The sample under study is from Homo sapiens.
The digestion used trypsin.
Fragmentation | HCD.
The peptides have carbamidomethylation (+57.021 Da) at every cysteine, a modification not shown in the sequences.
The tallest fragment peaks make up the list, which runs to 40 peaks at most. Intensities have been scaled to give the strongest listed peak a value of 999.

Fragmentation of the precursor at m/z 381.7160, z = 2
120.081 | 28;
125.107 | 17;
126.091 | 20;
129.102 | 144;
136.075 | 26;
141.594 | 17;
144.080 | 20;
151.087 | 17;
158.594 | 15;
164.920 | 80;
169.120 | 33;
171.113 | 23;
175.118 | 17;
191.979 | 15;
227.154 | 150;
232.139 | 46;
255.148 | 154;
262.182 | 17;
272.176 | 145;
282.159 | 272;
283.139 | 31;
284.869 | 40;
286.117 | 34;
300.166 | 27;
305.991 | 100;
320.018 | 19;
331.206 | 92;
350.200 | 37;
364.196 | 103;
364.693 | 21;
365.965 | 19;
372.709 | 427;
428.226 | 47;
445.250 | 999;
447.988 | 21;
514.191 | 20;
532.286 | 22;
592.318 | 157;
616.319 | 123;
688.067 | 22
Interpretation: [+42.0106]-KFNVGR
Probability correct: 0.99
PTMs: acetylation on the N-terminus
Molecular formula: C34H55N11O9
Intensity explained: 51%
Cleavages seen: 5 of 5
Species: Homo sapiens
Stretches of unproven order: none
Peak labels:
120.081 imm(F)
171.113 b1
175.118 y1
232.139 y2
300.166 b2-H2O
331.206 y3
372.709 precursor-H2O^2+
428.226 y4-NH3
445.250 y4
592.318 y5